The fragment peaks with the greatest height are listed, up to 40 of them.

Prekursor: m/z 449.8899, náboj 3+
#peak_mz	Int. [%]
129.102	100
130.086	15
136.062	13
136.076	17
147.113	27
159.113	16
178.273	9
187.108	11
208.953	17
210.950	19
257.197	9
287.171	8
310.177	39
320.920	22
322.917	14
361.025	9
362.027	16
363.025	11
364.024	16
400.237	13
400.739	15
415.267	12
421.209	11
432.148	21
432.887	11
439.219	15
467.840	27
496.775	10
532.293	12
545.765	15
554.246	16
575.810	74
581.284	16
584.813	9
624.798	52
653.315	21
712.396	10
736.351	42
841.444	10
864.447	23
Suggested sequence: VSAKKT(+79.97)VDEYK (99%)
Modifications: phosphorylation on T6
Chemical formula: C56H95N14O22P
Mass error: -0.3 ppm
Backbone bonds with an ion: 8 of 10
Order not shown by the fragments: K4-T6
Annotation: [(129.10, "y(1)-H2O"), (130.09, "y(1)-NH3"), (136.08, "imm. Y"), (147.11, "y(1)"), (159.11, "a(2)"), (187.11, "b(2)"), (257.20, "int(KK)"), (287.17, "int(SAK)"), (310.18, "y(2)"), (415.27, "int(SAKK)"), (421.21, "y(3)-H2O"), (439.22, "y(3)"), (496.78, "y(8)-H3PO4 2+"), (532.29, "y(9)-H3PO4 2+"), (545.77, "y(8) 2+"), (554.25, "y(4)"), (575.81, "y(10)-H3PO4 2+"), (581.28, "y(9) 2+"), (624.80, "y(10) 2+"), (653.32, "y(5)"), (736.35, "y(6)-H3PO4"), (864.45, "y(7)-H3PO4")]

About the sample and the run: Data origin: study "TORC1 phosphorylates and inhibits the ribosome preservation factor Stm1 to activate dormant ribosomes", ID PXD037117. The study covers Saccharomyces cerevisiae and Homo sapiens. Conditions of this sample: extract: phosphopeptides (Fe(III)-IMAC enrichment). The instrument was Orbitrap Fusion Lumos.